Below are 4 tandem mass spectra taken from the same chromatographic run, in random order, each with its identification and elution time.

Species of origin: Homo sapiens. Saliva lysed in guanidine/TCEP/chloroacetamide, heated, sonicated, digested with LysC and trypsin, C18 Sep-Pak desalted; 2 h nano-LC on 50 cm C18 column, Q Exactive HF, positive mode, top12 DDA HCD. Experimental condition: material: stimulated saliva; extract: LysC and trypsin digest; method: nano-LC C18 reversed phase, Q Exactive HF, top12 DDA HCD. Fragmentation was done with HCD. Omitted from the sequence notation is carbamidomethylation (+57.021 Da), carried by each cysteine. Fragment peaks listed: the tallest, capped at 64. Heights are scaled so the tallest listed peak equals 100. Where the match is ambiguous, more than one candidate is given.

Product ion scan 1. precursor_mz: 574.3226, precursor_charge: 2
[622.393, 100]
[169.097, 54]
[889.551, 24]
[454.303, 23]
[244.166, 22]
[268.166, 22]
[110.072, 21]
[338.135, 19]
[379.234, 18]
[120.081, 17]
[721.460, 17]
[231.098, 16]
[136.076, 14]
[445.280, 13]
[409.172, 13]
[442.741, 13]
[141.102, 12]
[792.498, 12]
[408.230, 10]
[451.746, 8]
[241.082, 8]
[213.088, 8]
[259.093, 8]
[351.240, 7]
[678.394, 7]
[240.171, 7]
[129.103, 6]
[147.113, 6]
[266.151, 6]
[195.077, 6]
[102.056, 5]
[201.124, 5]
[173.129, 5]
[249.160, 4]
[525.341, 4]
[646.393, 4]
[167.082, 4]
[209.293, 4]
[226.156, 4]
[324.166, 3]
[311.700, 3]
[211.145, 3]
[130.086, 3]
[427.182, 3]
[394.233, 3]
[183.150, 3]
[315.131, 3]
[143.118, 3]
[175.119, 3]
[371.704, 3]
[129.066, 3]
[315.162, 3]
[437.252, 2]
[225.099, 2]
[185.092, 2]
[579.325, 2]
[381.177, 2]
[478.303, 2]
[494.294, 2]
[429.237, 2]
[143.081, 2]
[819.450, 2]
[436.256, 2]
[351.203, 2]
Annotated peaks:
102.056  a1
129.103  y1-H2O
130.086  y1-NH3
141.102  internal-PA-CO
147.113  y1
169.097  internal-PA
183.150  internal-PL-CO
211.145  internal-PL
226.156  y2-H2O
231.098  a2
241.082  b2-H2O
244.166  y2
259.093  b2
266.151  internal-PAP
268.166  internal-PAV
311.700  y6²⁺
338.135  b3-H2O
379.234  internal-PAPL
409.172  b4-H2O
427.182  b4
436.256  internal-PAVPA
445.280  y9²⁺
454.303  y4
525.341  y5
622.393  y6
721.460  y7
792.498  y8
889.551  y9
Call: EEPAVPAPLPK
Estimated confidence: confident, 99%
RT (min): 88.8

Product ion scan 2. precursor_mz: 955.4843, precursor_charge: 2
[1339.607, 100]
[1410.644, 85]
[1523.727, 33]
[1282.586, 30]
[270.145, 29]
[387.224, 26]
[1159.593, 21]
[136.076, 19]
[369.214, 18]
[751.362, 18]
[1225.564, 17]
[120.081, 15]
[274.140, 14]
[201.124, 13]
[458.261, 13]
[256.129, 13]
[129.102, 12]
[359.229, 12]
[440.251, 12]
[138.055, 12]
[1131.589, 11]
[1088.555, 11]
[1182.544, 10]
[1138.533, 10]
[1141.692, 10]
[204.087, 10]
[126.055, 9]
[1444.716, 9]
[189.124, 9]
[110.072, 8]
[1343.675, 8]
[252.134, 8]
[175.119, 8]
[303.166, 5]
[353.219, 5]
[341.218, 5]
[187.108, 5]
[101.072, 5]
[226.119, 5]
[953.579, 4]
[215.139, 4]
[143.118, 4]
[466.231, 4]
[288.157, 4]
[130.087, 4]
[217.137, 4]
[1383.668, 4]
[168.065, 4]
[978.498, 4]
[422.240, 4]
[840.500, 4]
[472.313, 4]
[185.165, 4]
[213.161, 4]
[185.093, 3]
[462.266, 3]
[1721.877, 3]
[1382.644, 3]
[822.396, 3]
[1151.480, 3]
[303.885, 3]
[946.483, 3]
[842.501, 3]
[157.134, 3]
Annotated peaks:
136.076  imm(Y)
185.093  internal-PS
185.165  internal-VL-CO
187.108  internal-SV
189.124  y2
201.124  b2
213.161  internal-VL
256.129  internal-APS
270.145  b3-H2O
274.140  internal-SSV
288.157  b3
303.166  y4
341.218  internal-VLAG
359.229  a4
369.214  b4-H2O
387.224  b4
466.231  y5
751.362  y8
822.396  y9
978.498  y10
1088.555  b11
1131.589  a12
1138.533  y11
1159.593  b12
1225.564  y12
1282.586  y13
1339.607  y14
1343.675  b14
1410.644  y15
1444.716  b15
1523.727  y16
Call: ISSVLAGGSCRAPSTYGGGL
Estimated confidence: probable, 90%
RT (min): 105.4

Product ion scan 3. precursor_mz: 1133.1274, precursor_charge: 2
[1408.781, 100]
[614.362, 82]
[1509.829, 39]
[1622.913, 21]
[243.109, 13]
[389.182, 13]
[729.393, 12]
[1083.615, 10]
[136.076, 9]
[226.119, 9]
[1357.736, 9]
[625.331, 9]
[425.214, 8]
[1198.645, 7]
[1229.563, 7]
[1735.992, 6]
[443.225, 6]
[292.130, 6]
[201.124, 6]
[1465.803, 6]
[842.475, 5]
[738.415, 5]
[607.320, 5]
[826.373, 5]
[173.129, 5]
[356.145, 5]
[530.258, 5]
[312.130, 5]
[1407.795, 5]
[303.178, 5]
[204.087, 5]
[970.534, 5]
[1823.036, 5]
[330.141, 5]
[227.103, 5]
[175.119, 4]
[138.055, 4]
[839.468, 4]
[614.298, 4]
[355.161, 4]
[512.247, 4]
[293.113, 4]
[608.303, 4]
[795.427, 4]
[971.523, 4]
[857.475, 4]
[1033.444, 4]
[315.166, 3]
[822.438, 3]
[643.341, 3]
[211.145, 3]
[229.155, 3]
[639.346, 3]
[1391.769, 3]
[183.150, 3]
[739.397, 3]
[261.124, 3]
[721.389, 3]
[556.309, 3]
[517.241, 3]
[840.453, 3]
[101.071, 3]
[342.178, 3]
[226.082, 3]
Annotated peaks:
101.071  imm(Q)
173.129  a2
175.119  y1
183.150  internal-PL-CO
201.124  b2
211.145  internal-PL
243.109  internal-NQ
303.178  y2
312.130  internal-NQS-H2O
315.166  b3
330.141  internal-NQS
342.178  internal-VNQ
425.214  b4-H2O
443.225  b4
512.247  b5-H2O
530.258  b5
614.362  y5
625.331  b6-H2O
643.341  b6
729.393  y6
738.415  b7-H2O
739.397  b7-NH3
839.468  b8-H2O
840.453  b8-NH3
842.475  y7
857.475  b8
970.534  y8
1083.615  y9
1198.645  y10
1408.781  y12
1509.829  y13
1622.913  y14
1735.992  y15
1823.036  y16
Call: TVNQSLLTPLN[Deamidated]LQIDPTIQR
Estimated confidence: confident, 98%
RT (min): 140.7

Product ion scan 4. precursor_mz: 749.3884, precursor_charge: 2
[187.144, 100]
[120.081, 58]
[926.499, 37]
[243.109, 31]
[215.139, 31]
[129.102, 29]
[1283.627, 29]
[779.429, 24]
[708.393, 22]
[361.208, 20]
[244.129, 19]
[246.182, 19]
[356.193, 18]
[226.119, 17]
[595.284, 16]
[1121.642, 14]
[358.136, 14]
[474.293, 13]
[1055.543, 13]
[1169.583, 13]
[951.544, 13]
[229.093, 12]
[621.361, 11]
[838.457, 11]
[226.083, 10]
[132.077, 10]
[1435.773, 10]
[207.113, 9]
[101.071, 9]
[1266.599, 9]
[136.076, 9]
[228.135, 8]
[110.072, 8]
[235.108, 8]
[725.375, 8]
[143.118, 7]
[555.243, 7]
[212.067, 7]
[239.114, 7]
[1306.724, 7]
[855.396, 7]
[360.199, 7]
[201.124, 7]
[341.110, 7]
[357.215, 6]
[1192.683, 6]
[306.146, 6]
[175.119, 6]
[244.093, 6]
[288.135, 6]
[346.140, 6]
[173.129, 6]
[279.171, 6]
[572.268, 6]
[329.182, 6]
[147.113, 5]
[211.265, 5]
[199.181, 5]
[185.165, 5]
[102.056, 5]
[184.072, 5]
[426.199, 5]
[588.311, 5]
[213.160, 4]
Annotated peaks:
120.081  imm(F)
187.144  a2
207.113  internal-SF-CO
215.139  b2
228.135  internal-LN
229.093  internal-NN
235.108  internal-SF
244.093  internal-NQ[Deamidated]
244.129  internal-DK
246.182  y2
288.135  internal-FAS-H2O
306.146  internal-FAS
329.182  b3
357.215  internal-IDK
358.136  internal-NNQ[Deamidated]
361.208  y3
426.199  b4-NH3
474.293  y4
555.243  b5-NH3
572.268  b5
621.361  y5
708.393  y6
779.429  y7
926.499  y8
1055.543  y9
1169.583  y10
1266.599  y11-NH3
1283.627  y11
Call: TLNNQ[Deamidated]FASFIDKV
Estimated confidence: confident, 98%
RT (min): 138.6